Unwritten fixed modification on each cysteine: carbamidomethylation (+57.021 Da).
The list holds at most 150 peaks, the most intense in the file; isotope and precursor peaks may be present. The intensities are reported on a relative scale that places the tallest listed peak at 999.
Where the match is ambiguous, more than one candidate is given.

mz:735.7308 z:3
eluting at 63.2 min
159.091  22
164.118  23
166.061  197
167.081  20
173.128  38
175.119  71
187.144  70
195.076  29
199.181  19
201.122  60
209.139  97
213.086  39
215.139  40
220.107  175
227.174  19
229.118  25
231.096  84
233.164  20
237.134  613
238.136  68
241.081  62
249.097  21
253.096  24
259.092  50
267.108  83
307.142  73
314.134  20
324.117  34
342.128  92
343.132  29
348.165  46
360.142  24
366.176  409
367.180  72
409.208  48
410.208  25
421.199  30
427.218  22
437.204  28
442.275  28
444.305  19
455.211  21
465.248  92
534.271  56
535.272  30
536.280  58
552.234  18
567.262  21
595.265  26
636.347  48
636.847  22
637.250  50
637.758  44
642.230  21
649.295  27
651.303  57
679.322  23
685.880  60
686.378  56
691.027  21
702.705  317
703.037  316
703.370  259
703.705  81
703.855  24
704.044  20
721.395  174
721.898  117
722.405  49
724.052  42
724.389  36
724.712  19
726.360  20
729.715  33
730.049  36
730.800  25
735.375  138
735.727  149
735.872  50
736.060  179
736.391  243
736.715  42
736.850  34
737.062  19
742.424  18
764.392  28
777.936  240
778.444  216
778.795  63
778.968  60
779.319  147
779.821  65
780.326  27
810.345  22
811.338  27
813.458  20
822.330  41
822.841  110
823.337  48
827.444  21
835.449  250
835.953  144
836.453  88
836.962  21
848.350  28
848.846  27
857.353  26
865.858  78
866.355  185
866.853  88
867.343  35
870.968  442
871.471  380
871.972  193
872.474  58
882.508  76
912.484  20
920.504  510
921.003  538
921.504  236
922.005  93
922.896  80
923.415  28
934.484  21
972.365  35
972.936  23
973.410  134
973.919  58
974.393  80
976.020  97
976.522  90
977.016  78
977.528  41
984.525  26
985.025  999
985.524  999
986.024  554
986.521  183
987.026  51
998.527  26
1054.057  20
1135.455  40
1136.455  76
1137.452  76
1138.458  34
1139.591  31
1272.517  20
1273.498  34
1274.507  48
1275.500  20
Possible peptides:
* VHEVADIAVANANAAVSELRR | 0.99
PTMs: none
Theoretical neutral mass: 2204.1662 Da
Intensity explained: 70%
Precursor neutral mass: 2204.171 Da
Peak labels:
y1: 175.119
y3: 444.305
y12^2+: 636.347
y13^2+: 685.880
y14^2+: 721.395
y15^2+: 777.936
y16^2+: 835.449
y17^2+: 870.968
y18^2+: 920.504
y19^2+: 985.025
y20^3+: 702.705
b2: 237.134
b3: 366.176
b4: 465.248
b5: 536.280
b6: 651.303
b7: 764.392
y6-17: 742.424
y7-17: 813.458
y9-17: 998.527
y19-18^2+: 976.020
b3-18: 348.165
b8-18^2+: 409.208
a2: 209.139
a7: 736.391
parent^3+: 735.727
int. EV-28: 201.122
int. EV: 229.118
int. HE-18: 249.097
int. HE: 267.108
b2 isotope: 238.136
b3 isotope: 367.180
y12^2+ isotope: 636.847
y13^2+ isotope: 686.378
y20^3+ isotope: 703.037
y20^3+ 2nd isotope: 703.370
y20^3+ 3rd isotope: 703.705
y14^2+ isotope: 721.898
y14^2+ 2nd isotope: 722.405
parent^3+ isotope: 736.060
y15^2+ isotope: 778.444
y16^2+ isotope: 835.953
y16^2+ 2nd isotope: 836.453
y16^2+ 3rd isotope: 836.962
y17^2+ isotope: 871.471
y17^2+ 2nd isotope: 871.972
y17^2+ 3rd isotope: 872.474
y18^2+ isotope: 921.003
y18^2+ 2nd isotope: 921.504
y18^2+ 3rd isotope: 922.005
y19-18^2+ isotope: 976.522
y19-18^2+ 2nd isotope: 977.016
y19^2+ isotope: 985.524
y19^2+ 2nd isotope: 986.024
y19^2+ 3rd isotope: 986.521

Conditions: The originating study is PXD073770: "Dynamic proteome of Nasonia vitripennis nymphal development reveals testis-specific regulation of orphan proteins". Organism: Nasonia vitripennis. The digesting enzyme was trypsin. These spectra were measured on Q Exactive HF.